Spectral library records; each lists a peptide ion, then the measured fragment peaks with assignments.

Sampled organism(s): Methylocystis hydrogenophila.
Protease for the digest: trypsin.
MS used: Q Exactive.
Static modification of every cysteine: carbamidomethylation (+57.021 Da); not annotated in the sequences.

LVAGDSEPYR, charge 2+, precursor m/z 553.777
86.0971 52 imm. L/I
129.0664 1 int(AG)
129.1024 1
131.0815 1
133.0430 2
143.1179 46 int(VA-CO)
159.0766 4
171.1127 33 int(VA)
175.1188 8 y1
185.1649 97 a2
187.0723 1
213.1598 40 b2
242.1496 5
244.0927 3 int(AGD)
248.0696 1
272.1366 1
284.1971 4 b3
289.1615 4
363.0935 1
388.2302 5
388.6899 2
389.1920 3
418.2086 6 y3-NH3
432.7059 2
435.2353 14 y3
501.3128 6
564.2774 3 y4
616.3450 5
617.3443 7
651.3099 23 y5
704.3653 3
766.3344 5 y6
776.3700 4
777.3758 7
823.3577 25 y7
863.3998 4
864.4047 20
876.3829 1 y8-H2O
877.3683 1 y8-NH3
894.3951 100 y8
917.4249 1
934.4420 6
935.4413 30
993.4647 6 y9
P(correct): 99%

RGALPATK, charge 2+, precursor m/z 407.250
60.0452 4
60.0565 13
69.1087 4
70.0659 50 imm. P
72.0813 7
74.0607 61 imm. T
84.0451 9
84.0814 53 imm. K-NH3
86.0970 14 imm. L/I
101.0713 2
101.1077 6 imm. K
102.0549 2
104.0533 1
110.0715 15
112.0872 2 imm. R-NH3
129.1023 74 y1-H2O
130.0864 51 y1-NH3
130.0964 2
136.0756 2
141.0659 2
147.1127 91 y1
155.0813 2
156.0765 2
157.1084 7
159.0762 2
175.1189 6
187.1080 2
187.1441 6
212.1396 4
213.1237 3
230.1497 19 y2-H2O
248.1589 74 y2
248.6572 5
252.1336 2 int(PAT-H2O)
270.1450 5 int(PAT)
283.6756 4 b6^2
285.1670 4 b3
311.1955 12
319.1983 3 y3
334.1980 4 b7^2
370.2560 13 a4
374.6974 4
377.7265 5
381.2248 2 b4-NH3
385.2371 4
389.2415 8
389.7367 5
398.2483 100 b4
398.7420 21 precursor-NH3^2
416.2516 14 y4
495.3045 3 b5
521.3180 2
538.3461 34 a6
549.3174 3 b6-NH3
566.3408 81 b6
622.3695 3
623.3608 12
639.3929 23 a7
649.3788 8 b7-H2O
650.3727 2
657.3893 2 y7
667.3881 32 b7
684.4130 1
685.4006 8
P(correct): 99%

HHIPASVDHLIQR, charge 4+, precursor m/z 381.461
110.0716 56 imm. H
120.0810 81
129.1025 42
130.0862 10
136.0758 20
141.1022 16
147.1128 14
157.0974 15
159.0770 9
159.0919 40
159.1126 21
169.0970 11
173.1287 26
175.1190 50 y1
177.1023 100
187.1079 17
197.1279 9
205.0974 40
227.1023 10
243.1345 12 b4^2
253.0938 9
258.0987 32
258.1606 17
272.1717 10
275.1250 92 b2
280.6582 9
286.1541 10 y2-NH3
303.1787 14 y2
306.1793 36
333.7062 24 y5^2
343.1748 13
370.1988 74 b3-H2O
371.2403 31
373.2207 29
379.2128 14 y10^3
385.2569 19
388.2092 54 b3
391.2200 20 y6^2
400.1936 52
409.2187 16
416.2615 37 y3
432.2573 9
434.7384 17
443.2507 34
458.2728 94
475.2668 9 y8-H2O^2
484.2698 42 y8^2
503.2336 27
514.2979 23
519.7887 39 y9^2
522.3024 30
529.3479 34 y4
530.3596 9
531.2357 25
557.3407 96
568.3139 13 y10^2
575.2911 9
600.3457 36
611.3517 43
647.3803 28
666.4042 27 y5
699.4138 31
781.4304 27 y6
885.4959 20
P(correct): 99%

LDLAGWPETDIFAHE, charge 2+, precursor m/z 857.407
120.0810 7 imm. F
136.0760 9
159.0916 17 imm. W
175.1192 5
185.1288 5 int(LA)
201.1234 6 a2
227.1030 4 int(PE)
229.1184 18 b2
242.1499 5 int(LAG)
244.1103 7 int(GW)
249.1600 7
285.1193 17 y2
300.1541 8 int(DLA)
315.1455 6 int(AGW)
328.1490 4 int(PET)
342.2032 18 b3
356.1553 9 y3
357.1770 16 int(DLAG)
370.1748 8
400.2340 7
413.2401 3 b4
415.1981 3
419.2404 18
428.2285 6 int(LAGW)
442.2692 6 a5
443.1766 9 int(PETD)
470.2607 8 b5
472.2183 5
483.2613 7
497.2502 5
503.2252 15 y4
515.2619 7
525.2455 4
528.2670 3
529.7440 8 y9^2
534.2629 4
543.2562 17
554.2969 7
556.2586 6 int(PETDI)
611.3196 6
616.3107 8 y5
628.3480 11 a6
634.8357 21
647.3530 6
656.3407 11 b6
703.3313 7 int(PETDIF)
731.3296 4 y6
760.4362 7
774.3648 9
832.3819 8 y7
883.4303 5
888.4965 6
911.4244 13
961.4321 4 y8
1040.4675 5 y9-H2O
1058.4791 100 y9
1130.5155 4
1171.6095 5
1229.5775 4
1230.6182 4
1244.5646 9 y10
1268.6626 4
1301.5817 20 y11
1372.6223 8 y12
P(correct): 99%

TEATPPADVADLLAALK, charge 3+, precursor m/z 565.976
120.0810 38
129.1023 49 y1-H2O
136.0758 8
140.0707 7
141.1024 8 int(PA-CO)
147.1131 27 y1
157.1335 8
168.0659 6
169.0974 16 int(PA)
171.1127 6 int(VA)
171.1497 27
175.1190 9
185.0923 6
185.1656 5
187.0710 5 int(AD)
187.1079 16
199.1438 9
199.1805 7 int(LL-CO)
201.1243 5 int(DL-CO)
203.1027 32 a2
213.0865 5 b2-H2O
227.1761 5 int(LL)
229.1198 13 int(DL)
231.0979 52 b2
242.1880 5 y2-H2O
256.1647 5 int(LAA)
260.1971 20 y2
270.1450 23 int(ATP)
284.1242 70 b3-H2O
299.1469 5
300.1532 6 int(ADL)
331.2379 12 y3
332.1453 29
355.1599 5
358.1579 5
369.2531 5
371.1919 8
383.1937 6 int(PADV)
392.4961 5
402.2691 32 y4
413.2396 9 int(ADLL)
429.1948 5
452.2136 52
482.2230 18 b5-H2O
484.2785 17
500.2338 56 b5
515.3557 37 y5
553.2618 18
555.3137 7
569.2547 7 int(PADVAD)
598.8477 19 y12^2
628.4341 37 y6
673.3850 5
743.4647 79 y7
750.4391 5
765.3398 16 b8-H2O
783.3520 36 b8
784.3694 11
814.5035 100 y8
913.5706 8 y9
1028.5946 7 y10
1029.6029 7 y10+i
1030.5947 22
1196.7029 7 y12
P(correct): 98%

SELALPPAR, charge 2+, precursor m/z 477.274
69.2116 2
70.0659 6 imm. P
72.0815 5
84.0450 2 imm. E-H2O
86.0970 44 imm. L/I
102.0554 2 imm. E
110.0717 9
120.0810 2
126.0552 3
129.0659 3
129.1024 3
147.1123 1
154.0496 5
157.1340 6 int(LA-CO)
159.0766 6
171.0766 5
175.1192 7 y1
183.1496 1
185.1287 12 int(LA)
187.0714 3
189.0868 27 a2
217.0819 57 b2
220.6342 7 y4^2
237.1339 2
277.1773 5 y5^2
284.1605 2
285.1439 2
288.1190 1
298.2122 2 int(LAL)
308.1713 4
312.1545 6 b3-H2O
330.1659 33 b3
343.2096 5 y3
373.2068 3 a4
377.2128 2
383.1930 6 b4-H2O
398.2292 2
401.2032 18 b4
414.9062 2
422.2503 3 y4-H2O
423.2349 8 y4-NH3
432.2561 1
440.2615 100 y4
469.2695 2
480.2610 3
486.2933 2 a5
496.2770 2 b5-H2O
514.2865 2 b5
553.3456 30 y5
565.3152 3
624.3828 40 y6
723.3919 5
737.4658 22 y7
822.4569 3
P(correct): 99%